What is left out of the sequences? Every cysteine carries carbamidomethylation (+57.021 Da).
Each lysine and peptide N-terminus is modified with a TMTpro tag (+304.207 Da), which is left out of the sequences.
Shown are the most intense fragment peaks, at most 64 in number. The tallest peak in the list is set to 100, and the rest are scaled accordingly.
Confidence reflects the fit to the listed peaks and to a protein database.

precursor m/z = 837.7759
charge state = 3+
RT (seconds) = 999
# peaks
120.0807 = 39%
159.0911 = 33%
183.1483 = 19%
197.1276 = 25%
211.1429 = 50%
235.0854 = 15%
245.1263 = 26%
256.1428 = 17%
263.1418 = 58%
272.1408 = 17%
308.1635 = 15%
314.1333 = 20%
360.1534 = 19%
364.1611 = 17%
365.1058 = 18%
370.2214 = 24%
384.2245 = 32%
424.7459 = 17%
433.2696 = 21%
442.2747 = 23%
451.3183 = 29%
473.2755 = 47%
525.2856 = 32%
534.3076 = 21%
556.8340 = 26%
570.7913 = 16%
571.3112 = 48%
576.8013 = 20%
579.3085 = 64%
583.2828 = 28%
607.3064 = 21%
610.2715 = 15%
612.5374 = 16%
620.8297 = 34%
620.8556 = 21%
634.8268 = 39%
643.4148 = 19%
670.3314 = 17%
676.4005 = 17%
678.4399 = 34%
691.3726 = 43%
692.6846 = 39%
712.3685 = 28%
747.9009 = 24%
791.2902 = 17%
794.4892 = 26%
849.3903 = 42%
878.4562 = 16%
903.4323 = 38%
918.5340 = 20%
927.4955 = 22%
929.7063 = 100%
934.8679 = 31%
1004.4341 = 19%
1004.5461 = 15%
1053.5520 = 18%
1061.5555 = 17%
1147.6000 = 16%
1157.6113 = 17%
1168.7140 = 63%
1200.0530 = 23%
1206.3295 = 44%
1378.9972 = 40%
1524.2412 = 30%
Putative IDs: {"HEPVGVCGQIIPWNFPLLM": "confident"}
Chemical formula: C111[13C]7H180N26[15N]2O28S2
Calculated mass: 2510.3139 Da
Backbone bonds with an ion: 9 of 18
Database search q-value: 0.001
Protein match: Aldehyde dehydrogenase, mitochondrial (ALDH2, P05091)
Species: Homo sapiens
Precursor neutral mass: 2510.306 Da
Specificity: one end was not made by the enzyme
Order not shown by the fragments: P3-V4, G5-G8, P12-F15, P16-L17, L18-M19
Explained peaks: 263.14 = y2; 571.31 = b2; 473.28 = y4; 691.37 = b10^2+; 120.08 = imm(F); 634.83 = b9^2+; 903.43 = y7-NH3; 159.09 = imm(W); 384.22 = b4^2+; 747.90 = b11^2+; 442.27 = b1; 570.79 = b8^2+

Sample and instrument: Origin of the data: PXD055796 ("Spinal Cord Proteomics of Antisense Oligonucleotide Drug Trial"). Species: Homo sapiens. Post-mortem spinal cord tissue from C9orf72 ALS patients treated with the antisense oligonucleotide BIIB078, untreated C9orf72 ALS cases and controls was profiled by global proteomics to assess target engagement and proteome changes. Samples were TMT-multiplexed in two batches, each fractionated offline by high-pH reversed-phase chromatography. Cleavage enzyme: trypsin. Instrument and fragmentation method: Orbitrap Astral, HCD.